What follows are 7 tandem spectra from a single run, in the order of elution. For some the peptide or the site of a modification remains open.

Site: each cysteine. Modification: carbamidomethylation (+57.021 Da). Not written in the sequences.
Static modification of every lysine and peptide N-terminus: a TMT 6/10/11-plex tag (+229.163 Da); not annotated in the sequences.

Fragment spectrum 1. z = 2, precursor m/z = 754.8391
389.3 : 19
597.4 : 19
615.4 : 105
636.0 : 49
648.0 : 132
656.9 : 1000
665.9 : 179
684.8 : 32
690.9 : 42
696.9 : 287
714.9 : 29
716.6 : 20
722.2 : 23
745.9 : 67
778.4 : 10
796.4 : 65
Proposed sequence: SS[Phospho]RSS[Phospho]PELTR
How sure: speculative, 30%
Close rivals: S[Phospho]SRSS[Phospho]PELTR, speculative, 30%; SSRS[Phospho]S[Phospho]PELTR, speculative, 25%
The fragments leave the site open.
Neutral mass: 1507.664 Da
Fragment ions (best match):
389.3 : 19 (y3)
597.4 : 19 (y5-H2O)
615.4 : 105 (y5)
636.0 : 49 (none)
648.0 : 132 (none)
656.9 : 1000 (none)
665.9 : 179 (none)
684.8 : 32 (none)
690.9 : 42 (none)
696.9 : 287 (none)
714.9 : 29 (none)
716.6 : 20 (none)
722.2 : 23 (none)
745.9 : 67 (precursor-H2O^2)
778.4 : 10 (none)
796.4 : 65 (b5-H3PO4)

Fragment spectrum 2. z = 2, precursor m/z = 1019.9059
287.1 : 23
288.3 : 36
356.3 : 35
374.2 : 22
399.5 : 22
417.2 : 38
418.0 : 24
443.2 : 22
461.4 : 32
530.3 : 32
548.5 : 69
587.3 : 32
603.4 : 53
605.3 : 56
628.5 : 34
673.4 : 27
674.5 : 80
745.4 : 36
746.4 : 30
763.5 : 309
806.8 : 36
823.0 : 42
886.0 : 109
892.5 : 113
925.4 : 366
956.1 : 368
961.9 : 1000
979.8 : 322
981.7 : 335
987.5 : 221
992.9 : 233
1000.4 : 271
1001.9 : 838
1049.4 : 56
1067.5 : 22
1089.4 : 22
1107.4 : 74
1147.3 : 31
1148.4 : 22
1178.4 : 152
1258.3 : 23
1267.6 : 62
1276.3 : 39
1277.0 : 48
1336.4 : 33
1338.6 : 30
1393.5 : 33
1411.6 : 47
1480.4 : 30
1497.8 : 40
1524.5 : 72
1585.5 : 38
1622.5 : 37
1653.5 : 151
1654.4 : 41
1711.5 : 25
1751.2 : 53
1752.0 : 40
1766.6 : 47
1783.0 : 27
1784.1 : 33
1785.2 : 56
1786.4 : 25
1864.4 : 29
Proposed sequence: GSSSGS[Phospho]CSQECGEELR
How sure: tentative, 60%
Close rivals: GSSS[Phospho]GSCSQECGEELR, speculative, 25%; GS[Phospho]SSGSCSQECGEELR, speculative, 5%
The fragments leave the site open.
Neutral mass: 2037.797 Da
Fragment ions (best match):
287.1 : 23 (none)
288.3 : 36 (y2)
356.3 : 35 (b2-H2O)
374.2 : 22 (b2)
399.5 : 22 (y3-H2O)
417.2 : 38 (y3)
418.0 : 24 (none)
443.2 : 22 (none)
461.4 : 32 (b3)
530.3 : 32 (b4-H2O)
548.5 : 69 (b4)
587.3 : 32 (b5-H2O)
603.4 : 53 (y5)
605.3 : 56 (b5)
628.5 : 34 (none)
673.4 : 27 (none)
674.5 : 80 (b6-H3PO4)
745.4 : 36 (y6-H2O)
746.4 : 30 (none)
763.5 : 309 (y6)
806.8 : 36 (none)
823.0 : 42 (none)
886.0 : 109 (none)
892.5 : 113 (y7)
925.4 : 366 (none)
956.1 : 368 (none)
961.9 : 1000 (none)
979.8 : 322 (none)
981.7 : 335 (none)
987.5 : 221 (none)
992.9 : 233 (none)
1000.4 : 271 (none)
1001.9 : 838 (none)
1049.4 : 56 (none)
1067.5 : 22 (none)
1089.4 : 22 (none)
1107.4 : 74 (none)
1147.3 : 31 (none)
1148.4 : 22 (none)
1178.4 : 152 (b10-H3PO4)
1258.3 : 23 (none)
1267.6 : 62 (y10)
1276.3 : 39 (none)
1277.0 : 48 (none)
1336.4 : 33 (none)
1338.6 : 30 (b11-H3PO4)
1393.5 : 33 (y12-H3PO4)
1411.6 : 47 (none)
1480.4 : 30 (none)
1497.8 : 40 (none)
1524.5 : 72 (b13-H3PO4)
1585.5 : 38 (none)
1622.5 : 37 (b13)
1653.5 : 151 (b14-H3PO4)
1654.4 : 41 (b14-H3PO4 iso1)
1711.5 : 25 (none)
1751.2 : 53 (none)
1752.0 : 40 (none)
1766.6 : 47 (none)
1783.0 : 27 (none)
1784.1 : 33 (none)
1785.2 : 56 (none)
1786.4 : 25 (none)
1864.4 : 29 (none)

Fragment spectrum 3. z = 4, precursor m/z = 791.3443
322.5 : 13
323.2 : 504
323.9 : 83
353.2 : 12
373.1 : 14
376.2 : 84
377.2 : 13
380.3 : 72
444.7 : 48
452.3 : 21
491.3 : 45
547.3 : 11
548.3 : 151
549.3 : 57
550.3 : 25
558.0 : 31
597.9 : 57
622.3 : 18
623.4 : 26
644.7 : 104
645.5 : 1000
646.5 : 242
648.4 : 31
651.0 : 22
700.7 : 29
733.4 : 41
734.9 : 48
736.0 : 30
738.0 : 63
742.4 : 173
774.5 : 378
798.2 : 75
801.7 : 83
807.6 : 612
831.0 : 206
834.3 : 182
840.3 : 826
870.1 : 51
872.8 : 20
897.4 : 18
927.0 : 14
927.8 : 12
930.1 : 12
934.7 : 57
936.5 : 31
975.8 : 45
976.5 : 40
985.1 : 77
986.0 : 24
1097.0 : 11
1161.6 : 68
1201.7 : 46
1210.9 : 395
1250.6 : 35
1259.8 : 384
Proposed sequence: REEDEPEERS[Phospho]GDETPGS[Phospho]EVPGDK
How sure: fair, 70%
Close rivals: REEDEPEERS[Phospho]GDET[Phospho]PGSEVPGDK, speculative, 15%; REEDEPEERSGDET[Phospho]PGS[Phospho]EVPGDK, speculative, 15%
The fragments leave the site open.
Neutral mass: 3161.348 Da
Fragment ions (best match):
322.5 : 13 (none)
323.2 : 504 (none)
323.9 : 83 (none)
353.2 : 12 (none)
373.1 : 14 (none)
376.2 : 84 (y1)
377.2 : 13 (y1 iso1)
380.3 : 72 (b4^2)
444.7 : 48 (b5^2)
452.3 : 21 (none)
491.3 : 45 (y2)
547.3 : 11 (none)
548.3 : 151 (y3)
549.3 : 57 (y3 iso1)
550.3 : 25 (none)
558.0 : 31 (b7^2)
597.9 : 57 (y9^2)
622.3 : 18 (none)
623.4 : 26 (none)
644.7 : 104 (none)
645.5 : 1000 (y4)
646.5 : 242 (y4 iso1)
648.4 : 31 (y10^2)
651.0 : 22 (none)
700.7 : 29 (none)
733.4 : 41 (none)
734.9 : 48 (b10-H3PO4^2)
736.0 : 30 (none)
738.0 : 63 (none)
742.4 : 173 (b4-NH3)
774.5 : 378 (b18-H3PO4^3)
798.2 : 75 (none)
801.7 : 83 (none)
807.6 : 612 (none)
831.0 : 206 (none)
834.3 : 182 (none)
840.3 : 826 (b19^3 or y20^3)
870.1 : 51 (b12^2)
872.8 : 20 (none)
897.4 : 18 (none)
927.0 : 14 (none)
927.8 : 12 (none)
930.1 : 12 (none)
934.7 : 57 (b13^2)
936.5 : 31 (none)
975.8 : 45 (none)
976.5 : 40 (none)
985.1 : 77 (none)
986.0 : 24 (none)
1097.0 : 11 (none)
1161.6 : 68 (none)
1201.7 : 46 (none)
1210.9 : 395 (b19-H3PO4^2 or y20-H3PO4^2)
1250.6 : 35 (b19-H2O^2)
1259.8 : 384 (b19^2 or y20^2)

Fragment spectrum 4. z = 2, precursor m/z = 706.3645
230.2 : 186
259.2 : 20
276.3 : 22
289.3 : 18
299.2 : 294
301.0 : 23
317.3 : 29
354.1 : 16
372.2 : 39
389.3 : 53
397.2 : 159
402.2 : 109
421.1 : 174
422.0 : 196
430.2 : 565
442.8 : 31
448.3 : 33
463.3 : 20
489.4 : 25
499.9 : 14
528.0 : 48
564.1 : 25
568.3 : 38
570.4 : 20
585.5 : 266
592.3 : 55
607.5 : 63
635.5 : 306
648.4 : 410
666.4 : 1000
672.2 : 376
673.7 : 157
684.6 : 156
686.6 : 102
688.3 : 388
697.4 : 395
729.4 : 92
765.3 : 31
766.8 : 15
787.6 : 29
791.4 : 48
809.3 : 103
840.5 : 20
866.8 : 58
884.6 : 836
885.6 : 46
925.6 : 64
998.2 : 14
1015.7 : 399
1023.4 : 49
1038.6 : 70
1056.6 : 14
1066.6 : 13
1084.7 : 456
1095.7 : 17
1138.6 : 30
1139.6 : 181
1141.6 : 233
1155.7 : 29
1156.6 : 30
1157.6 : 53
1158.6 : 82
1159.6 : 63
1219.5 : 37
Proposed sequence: S[Phospho]MPTTPVLTR
How sure: firm, 99%
Close rivals: none
Monoisotopic mass: 1410.7145 Da
Neutral mass: 1410.714 Da
Fragment ions:
230.2 : 186 (none)
259.2 : 20 (y2-NH3)
276.3 : 22 (y2)
289.3 : 18 (none)
299.2 : 294 (none)
301.0 : 23 (none)
317.3 : 29 (none)
354.1 : 16 (none)
372.2 : 39 (y3-NH3)
389.3 : 53 (y3)
397.2 : 159 (b1)
402.2 : 109 (none)
421.1 : 174 (none)
422.0 : 196 (none)
430.2 : 565 (b2-H3PO4)
442.8 : 31 (y8^2)
448.3 : 33 (none)
463.3 : 20 (none)
489.4 : 25 (none)
499.9 : 14 (none)
528.0 : 48 (none)
564.1 : 25 (none)
568.3 : 38 (none)
570.4 : 20 (none)
585.5 : 266 (y5)
592.3 : 55 (none)
607.5 : 63 (b3-H2O)
635.5 : 306 (none)
648.4 : 410 (none)
666.4 : 1000 (none)
672.2 : 376 (none)
673.7 : 157 (none)
684.6 : 156 (none)
686.6 : 102 (y6)
688.3 : 388 (none)
697.4 : 395 (precursor-H2O^2)
729.4 : 92 (b5-H3PO4)
765.3 : 31 (none)
766.8 : 15 (none)
787.6 : 29 (y7)
791.4 : 48 (none)
809.3 : 103 (b5-H2O)
840.5 : 20 (none)
866.8 : 58 (none)
884.6 : 836 (y8)
885.6 : 46 (y8 iso1)
925.6 : 64 (b7-H3PO4)
998.2 : 14 (none)
1015.7 : 399 (y9)
1023.4 : 49 (b7)
1038.6 : 70 (b8-H3PO4)
1056.6 : 14 (none)
1066.6 : 13 (none)
1084.7 : 456 (none)
1095.7 : 17 (none)
1138.6 : 30 (none)
1139.6 : 181 (b9-H3PO4)
1141.6 : 233 (none)
1155.7 : 29 (none)
1156.6 : 30 (none)
1157.6 : 53 (none)
1158.6 : 82 (none)
1159.6 : 63 (none)
1219.5 : 37 (none)

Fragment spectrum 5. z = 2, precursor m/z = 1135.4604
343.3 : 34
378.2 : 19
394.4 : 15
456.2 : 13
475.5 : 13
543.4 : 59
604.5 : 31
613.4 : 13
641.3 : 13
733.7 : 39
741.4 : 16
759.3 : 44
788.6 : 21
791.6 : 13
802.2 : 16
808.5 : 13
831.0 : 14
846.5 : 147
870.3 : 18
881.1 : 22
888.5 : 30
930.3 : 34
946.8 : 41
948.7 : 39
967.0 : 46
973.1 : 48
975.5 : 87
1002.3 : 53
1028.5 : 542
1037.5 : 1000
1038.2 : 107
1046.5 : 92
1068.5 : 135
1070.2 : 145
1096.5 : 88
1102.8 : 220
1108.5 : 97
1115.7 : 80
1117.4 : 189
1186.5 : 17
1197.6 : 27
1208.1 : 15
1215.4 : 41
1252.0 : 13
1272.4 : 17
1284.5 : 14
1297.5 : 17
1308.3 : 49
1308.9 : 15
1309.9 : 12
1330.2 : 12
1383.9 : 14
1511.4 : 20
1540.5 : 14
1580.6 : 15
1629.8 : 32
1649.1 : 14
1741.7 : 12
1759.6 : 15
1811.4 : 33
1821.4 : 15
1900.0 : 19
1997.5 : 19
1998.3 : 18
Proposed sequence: MNEEIS[Phospho]SDS[Phospho]ESESLAPR
How sure: tentative, 50%
Close rivals: MNEEISS[Phospho]DS[Phospho]ESESLAPR, tentative, 40%; MNEEIS[Phospho]S[Phospho]DSESESLAPR, speculative, 10%
The fragments leave the site open.
Neutral mass: 2268.906 Da
Fragment ions (best match):
343.3 : 34 (y3)
378.2 : 19 (none)
394.4 : 15 (none)
456.2 : 13 (none)
475.5 : 13 (none)
543.4 : 59 (y5)
604.5 : 31 (b3)
613.4 : 13 (none)
641.3 : 13 (none)
733.7 : 39 (b4)
741.4 : 16 (none)
759.3 : 44 (y7)
788.6 : 21 (none)
791.6 : 13 (none)
802.2 : 16 (none)
808.5 : 13 (none)
831.0 : 14 (none)
846.5 : 147 (b5)
870.3 : 18 (none)
881.1 : 22 (none)
888.5 : 30 (y8)
930.3 : 34 (none)
946.8 : 41 (none)
948.7 : 39 (none)
967.0 : 46 (none)
973.1 : 48 (none)
975.5 : 87 (none)
1002.3 : 53 (none)
1028.5 : 542 (none)
1037.5 : 1000 (y9-H2O)
1038.2 : 107 (none)
1046.5 : 92 (none)
1068.5 : 135 (none)
1070.2 : 145 (none)
1096.5 : 88 (none)
1102.8 : 220 (none)
1108.5 : 97 (none)
1115.7 : 80 (none)
1117.4 : 189 (b8-H3PO4)
1186.5 : 17 (none)
1197.6 : 27 (b8-H2O)
1208.1 : 15 (none)
1215.4 : 41 (b8)
1252.0 : 13 (none)
1272.4 : 17 (none)
1284.5 : 14 (b9-H3PO4)
1297.5 : 17 (none)
1308.3 : 49 (none)
1308.9 : 15 (none)
1309.9 : 12 (none)
1330.2 : 12 (none)
1383.9 : 14 (none)
1511.4 : 20 (b10)
1540.5 : 14 (none)
1580.6 : 15 (none)
1629.8 : 32 (b12-H3PO4)
1649.1 : 14 (none)
1741.7 : 12 (none)
1759.6 : 15 (none)
1811.4 : 33 (none)
1821.4 : 15 (none)
1900.0 : 19 (none)
1997.5 : 19 (none)
1998.3 : 18 (none)

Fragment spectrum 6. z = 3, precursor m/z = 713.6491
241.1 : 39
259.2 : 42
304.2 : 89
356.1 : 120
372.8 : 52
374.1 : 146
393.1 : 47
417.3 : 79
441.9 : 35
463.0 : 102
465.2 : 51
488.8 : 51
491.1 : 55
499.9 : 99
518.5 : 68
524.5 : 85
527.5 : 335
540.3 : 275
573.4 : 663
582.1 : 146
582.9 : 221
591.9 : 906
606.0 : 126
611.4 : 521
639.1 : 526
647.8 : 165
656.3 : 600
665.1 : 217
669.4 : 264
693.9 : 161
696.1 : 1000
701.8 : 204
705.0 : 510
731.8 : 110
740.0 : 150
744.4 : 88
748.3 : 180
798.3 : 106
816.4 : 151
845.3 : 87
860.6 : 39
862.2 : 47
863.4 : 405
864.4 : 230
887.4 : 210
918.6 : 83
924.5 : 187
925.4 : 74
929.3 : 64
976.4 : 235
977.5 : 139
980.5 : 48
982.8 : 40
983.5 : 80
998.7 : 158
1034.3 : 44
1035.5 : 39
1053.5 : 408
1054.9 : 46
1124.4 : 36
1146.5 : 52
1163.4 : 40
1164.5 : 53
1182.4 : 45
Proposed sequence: TDASS[Phospho]ASSFLDSDELER
How sure: tentative, 45%
Close rivals: TDAS[Phospho]SASSFLDSDELER, tentative, 40%
The fragments leave the site open.
Neutral mass: 2137.925 Da
Fragment ions (best match):
241.1 : 39 (none)
259.2 : 42 (none)
304.2 : 89 (y2)
356.1 : 120 (none)
372.8 : 52 (none)
374.1 : 146 (none)
393.1 : 47 (none)
417.3 : 79 (y3)
441.9 : 35 (none)
463.0 : 102 (none)
465.2 : 51 (none)
488.8 : 51 (y8^2)
491.1 : 55 (none)
499.9 : 99 (b8-H2O^2)
518.5 : 68 (none)
524.5 : 85 (none)
527.5 : 335 (none)
540.3 : 275 (none)
573.4 : 663 (b9-H2O^2)
582.1 : 146 (b9^2)
582.9 : 221 (none)
591.9 : 906 (none)
606.0 : 126 (y10^2)
611.4 : 521 (none)
639.1 : 526 (b10^2)
647.8 : 165 (b11-H3PO4^2)
656.3 : 600 (none)
665.1 : 217 (none)
669.4 : 264 (none)
693.9 : 161 (none)
696.1 : 1000 (b11^2)
701.8 : 204 (none)
705.0 : 510 (none)
731.8 : 110 (none)
740.0 : 150 (b12^2)
744.4 : 88 (b6-H3PO4)
748.3 : 180 (y6)
798.3 : 106 (y15-H3PO4^2)
816.4 : 151 (none)
845.3 : 87 (y7-H2O)
860.6 : 39 (none)
862.2 : 47 (b14^2)
863.4 : 405 (y7)
864.4 : 230 (y7 iso1)
887.4 : 210 (none)
918.6 : 83 (b15^2)
924.5 : 187 (none)
925.4 : 74 (none)
929.3 : 64 (b7)
976.4 : 235 (y8)
977.5 : 139 (y8 iso1)
980.5 : 48 (none)
982.8 : 40 (b16^2)
983.5 : 80 (none)
998.7 : 158 (none)
1034.3 : 44 (none)
1035.5 : 39 (none)
1053.5 : 408 (none)
1054.9 : 46 (none)
1124.4 : 36 (none)
1146.5 : 52 (none)
1163.4 : 40 (b9)
1164.5 : 53 (none)
1182.4 : 45 (none)

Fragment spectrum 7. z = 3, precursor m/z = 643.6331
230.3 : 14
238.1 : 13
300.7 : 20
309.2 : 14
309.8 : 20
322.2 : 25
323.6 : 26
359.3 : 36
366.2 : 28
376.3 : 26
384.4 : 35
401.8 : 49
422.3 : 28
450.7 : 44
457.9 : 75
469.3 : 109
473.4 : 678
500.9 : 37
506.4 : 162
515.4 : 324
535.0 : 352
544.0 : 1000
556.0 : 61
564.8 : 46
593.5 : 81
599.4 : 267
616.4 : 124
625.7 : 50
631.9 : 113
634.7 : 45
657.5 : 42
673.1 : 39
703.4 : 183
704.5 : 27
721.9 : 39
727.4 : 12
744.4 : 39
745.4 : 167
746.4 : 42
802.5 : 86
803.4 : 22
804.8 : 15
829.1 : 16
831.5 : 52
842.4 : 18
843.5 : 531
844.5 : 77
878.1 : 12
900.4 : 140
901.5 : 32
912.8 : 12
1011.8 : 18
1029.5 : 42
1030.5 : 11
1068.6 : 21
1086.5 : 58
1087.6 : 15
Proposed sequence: M[Oxidation]SS[Phospho]LVGPTQSFFM[Oxidation]R
How sure: good, 85%
Close rivals: M[Oxidation]S[Phospho]SLVGPTQSFFM[Oxidation]R, speculative, 15%
The fragments leave the site open.
Monoisotopic mass: 1927.8776 Da
Neutral mass: 1927.877 Da
Fragment ions (best match):
230.3 : 14 (none)
238.1 : 13 (none)
300.7 : 20 (none)
309.2 : 14 (none)
309.8 : 20 (none)
322.2 : 25 (y2)
323.6 : 26 (none)
359.3 : 36 (none)
366.2 : 28 (none)
376.3 : 26 (none)
384.4 : 35 (none)
401.8 : 49 (none)
422.3 : 28 (none)
450.7 : 44 (none)
457.9 : 75 (none)
469.3 : 109 (y3)
473.4 : 678 (none)
500.9 : 37 (b8-H3PO4^2)
506.4 : 162 (y8-H2O^2)
515.4 : 324 (y8^2)
535.0 : 352 (y9-H2O^2)
544.0 : 1000 (y9^2)
556.0 : 61 (none)
564.8 : 46 (b9-H3PO4^2)
593.5 : 81 (y10^2)
599.4 : 267 (y4-NH3)
616.4 : 124 (y4)
625.7 : 50 (none)
631.9 : 113 (none)
634.7 : 45 (none)
657.5 : 42 (b10^2)
673.1 : 39 (none)
703.4 : 183 (y5)
704.5 : 27 (y5 iso1)
721.9 : 39 (b11-H2O^2)
727.4 : 12 (none)
744.4 : 39 (b4)
745.4 : 167 (b5-H3PO4)
746.4 : 42 (b5-H3PO4 iso1)
802.5 : 86 (b6-H3PO4)
803.4 : 22 (b6-H3PO4 iso1)
804.8 : 15 (none)
829.1 : 16 (none)
831.5 : 52 (y6)
842.4 : 18 (none)
843.5 : 531 (b5)
844.5 : 77 (b5 iso1)
878.1 : 12 (none)
900.4 : 140 (b6)
901.5 : 32 (b6 iso1)
912.8 : 12 (none)
1011.8 : 18 (none)
1029.5 : 42 (y8)
1030.5 : 11 (y8 iso1)
1068.6 : 21 (y9-H2O)
1086.5 : 58 (y9)
1087.6 : 15 (y9 iso1)

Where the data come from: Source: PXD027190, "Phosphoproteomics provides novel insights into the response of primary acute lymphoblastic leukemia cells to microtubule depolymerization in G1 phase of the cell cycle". Biological source: Homo sapiens. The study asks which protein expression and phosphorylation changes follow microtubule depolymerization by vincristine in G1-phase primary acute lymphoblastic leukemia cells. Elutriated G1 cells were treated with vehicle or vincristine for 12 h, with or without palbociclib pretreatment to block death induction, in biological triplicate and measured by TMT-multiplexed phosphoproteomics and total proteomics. RIPA lysis, FASP trypsin/LysC digestion, TMT10-plex labelling, TiO2 and Fe-NTA phosphopeptide enrichment, basic pH RP fractionation into 18 super-fractions, nanoLC C18, Orbitrap Fusion Lumos SPS-MS3. Recorded for this sample: strain: ALL-5 primary acute lymphoblastic leukemia cells; material: cells (G1 phase, elutriated); health: acute lymphoblastic leukemia; medium: Iscove's Modified Dulbecco's Medium with supplements; extract: phosphopeptide enriched (TiO2 and Fe-NTA). Peptides were generated by digestion with trypsin. For these measurements the instrument was Orbitrap Fusion Lumos. Fragment masses are of low resolution, good to about 0.5 m/z.